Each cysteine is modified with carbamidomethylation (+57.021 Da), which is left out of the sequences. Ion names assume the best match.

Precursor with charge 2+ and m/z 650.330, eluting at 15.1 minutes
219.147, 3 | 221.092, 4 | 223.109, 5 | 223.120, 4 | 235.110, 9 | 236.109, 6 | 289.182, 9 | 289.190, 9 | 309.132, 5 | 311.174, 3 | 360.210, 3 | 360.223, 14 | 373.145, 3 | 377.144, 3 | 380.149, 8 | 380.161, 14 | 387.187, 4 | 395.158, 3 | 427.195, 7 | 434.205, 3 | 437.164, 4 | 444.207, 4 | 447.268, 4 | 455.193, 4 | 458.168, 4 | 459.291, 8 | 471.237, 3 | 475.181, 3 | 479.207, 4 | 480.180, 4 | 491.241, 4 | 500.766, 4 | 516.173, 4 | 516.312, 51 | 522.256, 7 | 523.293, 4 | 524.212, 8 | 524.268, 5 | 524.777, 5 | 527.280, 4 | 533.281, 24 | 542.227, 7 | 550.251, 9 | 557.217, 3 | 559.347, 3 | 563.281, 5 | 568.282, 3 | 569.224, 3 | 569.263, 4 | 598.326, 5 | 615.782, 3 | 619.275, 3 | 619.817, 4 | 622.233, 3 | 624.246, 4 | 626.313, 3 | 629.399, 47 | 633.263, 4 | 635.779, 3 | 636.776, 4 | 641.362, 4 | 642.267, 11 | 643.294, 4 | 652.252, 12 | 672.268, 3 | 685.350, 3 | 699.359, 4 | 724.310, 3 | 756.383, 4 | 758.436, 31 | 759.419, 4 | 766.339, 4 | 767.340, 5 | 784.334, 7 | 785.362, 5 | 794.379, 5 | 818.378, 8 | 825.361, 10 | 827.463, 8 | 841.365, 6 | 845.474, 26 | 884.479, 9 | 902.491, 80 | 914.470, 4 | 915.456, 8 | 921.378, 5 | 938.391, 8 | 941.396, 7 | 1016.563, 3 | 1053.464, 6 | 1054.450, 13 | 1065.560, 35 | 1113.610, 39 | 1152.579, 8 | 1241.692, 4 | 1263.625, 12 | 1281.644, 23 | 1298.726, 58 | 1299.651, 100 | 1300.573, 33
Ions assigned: 1299.651 -> parent, 902.491 -> y10, 516.312 -> y6, 629.399 -> y7, 1065.560 -> y11, 758.436 -> y8, 845.474 -> y9, 533.281 -> y11²⁺, 360.223 -> y4, 380.161 -> b3-H2O, 235.110 -> b2, 884.479 -> y10-H2O, 289.190 -> y3, 827.463 -> y9-H2O, 459.291 -> y5, 1152.579 -> y12, 524.212 -> b5-H2O, 542.227 -> b5, 427.195 -> a4, 841.365 -> b8, 524.777 -> y11-NH3²⁺, 524.268 -> y11-H2O²⁺, 387.187 -> int. GSEI, 455.193 -> b4, 221.092 -> int. YG, 766.339 -> b7-H2O, 437.164 -> int. YGSE, 395.158 -> int. SYGS, 568.282 -> y12-NH3²⁺
Hits:
  FSYGSEIGVAAAK: confident
Mods: none; Molecular formula: C59H90N14O19; Calculated monoisotopic mass: 1298.6507 Da; Matched intensity: 53%; Bond coverage: 10 of 12; Protein: DNA ligase (ligA, B2UL69); Protein positions: 668-680; Species: Akkermansia muciniphila

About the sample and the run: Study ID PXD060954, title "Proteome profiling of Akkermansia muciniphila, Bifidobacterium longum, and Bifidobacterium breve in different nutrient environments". The sample analysed here came from Akkermansia muciniphila ATCC BAA-835. Experimental condition: strain: ATCC BAA-835; treatment: monoculture; medium: BHI base medium; material: cell pellet; time: 24 h. The proteins underwent trypsin digestion. Run on timsTOF Pro.